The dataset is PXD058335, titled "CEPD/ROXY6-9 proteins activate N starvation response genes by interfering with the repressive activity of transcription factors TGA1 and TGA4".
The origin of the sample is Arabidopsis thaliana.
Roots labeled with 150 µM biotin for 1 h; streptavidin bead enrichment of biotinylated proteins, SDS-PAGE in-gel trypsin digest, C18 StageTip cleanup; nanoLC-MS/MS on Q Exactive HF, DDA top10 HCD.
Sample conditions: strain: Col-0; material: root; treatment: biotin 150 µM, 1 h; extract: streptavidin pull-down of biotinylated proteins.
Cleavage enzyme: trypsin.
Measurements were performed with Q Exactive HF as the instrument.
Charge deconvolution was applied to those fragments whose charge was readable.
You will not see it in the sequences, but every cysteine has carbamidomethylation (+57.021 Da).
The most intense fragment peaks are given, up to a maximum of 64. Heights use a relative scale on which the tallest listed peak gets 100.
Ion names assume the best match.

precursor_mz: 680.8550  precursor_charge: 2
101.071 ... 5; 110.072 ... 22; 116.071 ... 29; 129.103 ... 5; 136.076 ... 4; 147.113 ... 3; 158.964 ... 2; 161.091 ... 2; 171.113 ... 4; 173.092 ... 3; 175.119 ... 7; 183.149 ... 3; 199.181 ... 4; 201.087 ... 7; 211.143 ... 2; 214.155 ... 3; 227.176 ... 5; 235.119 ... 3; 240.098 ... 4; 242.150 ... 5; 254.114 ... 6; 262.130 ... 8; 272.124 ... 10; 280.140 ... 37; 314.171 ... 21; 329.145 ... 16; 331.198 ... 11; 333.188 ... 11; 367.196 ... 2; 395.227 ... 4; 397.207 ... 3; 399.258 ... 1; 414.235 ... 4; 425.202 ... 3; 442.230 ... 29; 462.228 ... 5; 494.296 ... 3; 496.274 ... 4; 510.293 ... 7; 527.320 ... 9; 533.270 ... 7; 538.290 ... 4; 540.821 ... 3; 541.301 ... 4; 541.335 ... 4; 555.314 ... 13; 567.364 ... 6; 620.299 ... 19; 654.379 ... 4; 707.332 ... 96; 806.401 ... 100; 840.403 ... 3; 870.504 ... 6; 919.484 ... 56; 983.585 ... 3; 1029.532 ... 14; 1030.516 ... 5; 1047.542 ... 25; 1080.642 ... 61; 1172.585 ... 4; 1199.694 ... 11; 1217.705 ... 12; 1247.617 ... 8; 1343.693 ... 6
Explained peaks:
m/z 175.119: y1 +R
m/z 333.188: y3 +GT
m/z 462.228: y4 +E
m/z 533.270: y5 +A
m/z 620.299: y6 +S
m/z 707.332: y7 +S
m/z 806.401: y8 +V
m/z 919.484: y9 +L
m/z 1047.542: y10 +Q
m/z 1247.617: y12 +GE[Methyl]
m/z 171.113: b2 +LG
m/z 314.171: b3 +E[Methyl]
m/z 442.230: b4 +Q
m/z 555.314: b5 +L
m/z 654.379: b6 +V
m/z 1029.532: y10-H2O
m/z 1030.516: y10-NH3
m/z 1172.585: y11-H2O
m/z 425.202: b4-NH3
m/z 538.290: b5-NH3
m/z 414.235: a4
m/z 527.320: a5
m/z 173.092: int(GE[Methyl]-CO)
m/z 201.087: int(GE[Methyl])
m/z 214.155: int(QL-CO)
m/z 242.150: int(QL)
m/z 254.114: int(E[Methyl]Q-H2O)
m/z 272.124: int(E[Methyl]Q)
m/z 329.145: int(GE[Methyl]Q)
m/z 101.071: Imm-Q
First choice: LGE[Methyl]QLVSSAEGTR - 90%
Mods: methylation on E3 | Chemical formula: C56H97N17O22 | Mass error: -2.9 ppm | Intensity explained: 64% | Bond coverage: 11 of 12 | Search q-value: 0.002 | Neutral mass: 1359.695 Da | Order not fixed by the main ion series: G11-T12